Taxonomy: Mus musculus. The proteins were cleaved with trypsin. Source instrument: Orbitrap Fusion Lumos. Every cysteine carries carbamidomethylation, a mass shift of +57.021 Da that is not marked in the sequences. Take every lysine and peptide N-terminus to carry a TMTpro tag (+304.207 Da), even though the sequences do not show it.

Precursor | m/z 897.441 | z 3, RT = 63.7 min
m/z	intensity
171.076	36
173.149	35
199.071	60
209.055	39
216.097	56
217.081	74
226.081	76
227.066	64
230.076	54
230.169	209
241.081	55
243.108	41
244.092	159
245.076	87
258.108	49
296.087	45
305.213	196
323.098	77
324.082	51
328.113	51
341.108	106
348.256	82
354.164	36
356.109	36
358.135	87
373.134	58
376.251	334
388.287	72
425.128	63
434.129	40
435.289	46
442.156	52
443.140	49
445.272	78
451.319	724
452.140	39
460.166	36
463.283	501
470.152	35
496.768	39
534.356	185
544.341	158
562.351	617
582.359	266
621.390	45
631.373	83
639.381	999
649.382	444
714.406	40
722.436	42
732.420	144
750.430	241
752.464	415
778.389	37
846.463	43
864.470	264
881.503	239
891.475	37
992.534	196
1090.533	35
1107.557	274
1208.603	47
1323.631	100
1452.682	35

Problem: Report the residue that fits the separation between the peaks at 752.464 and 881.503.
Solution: Gap of 129.039 observed, consistent with residue mass 129.043 for glutamate (E).

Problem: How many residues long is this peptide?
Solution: Residue count: 19.

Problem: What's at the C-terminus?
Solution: K, that is, lysine.

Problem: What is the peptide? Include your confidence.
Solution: ASVSTNQDTDENDQELGMK
Assignment confidence: firm

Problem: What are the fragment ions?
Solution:
* 199.071 = int. DT-H2O
* 216.097 = int. TN
* 217.081 = int. DT
* 227.066 = int. DE-H2O
* 230.076 = int. ND
* 243.108 = int. NQ
* 244.092 = int. QD
* 245.076 = int. DE
* 258.108 = int. QE
* 305.213 = tag ion
* 348.256 = a1
* 358.135 = int. NQD
* 373.134 = int. DQE
* 376.251 = b1
* 435.289 = a2
* 445.272 = b2-H2O
* 451.319 = y1
* 460.166 = int. QDTD
* 463.283 = b2
* 496.768 = y6-NH3^2+
* 534.356 = a3
* 544.341 = b3-H2O
* 562.351 = b3
* 582.359 = y2
* 621.390 = a4
* 631.373 = b4-H2O
* 639.381 = y3
* 649.382 = b4
* 722.436 = a5
* 732.420 = b5-H2O
* 750.430 = b5
* 752.464 = y4
* 846.463 = b6-H2O
* 864.470 = b6
* 881.503 = y5
* 992.534 = b7
* 1090.533 = b8-NH3
* 1107.557 = b8
* 1208.603 = b9
* 1323.631 = b10
* 1452.682 = b11

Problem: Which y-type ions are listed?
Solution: y1, y2, y3, y4 and y5.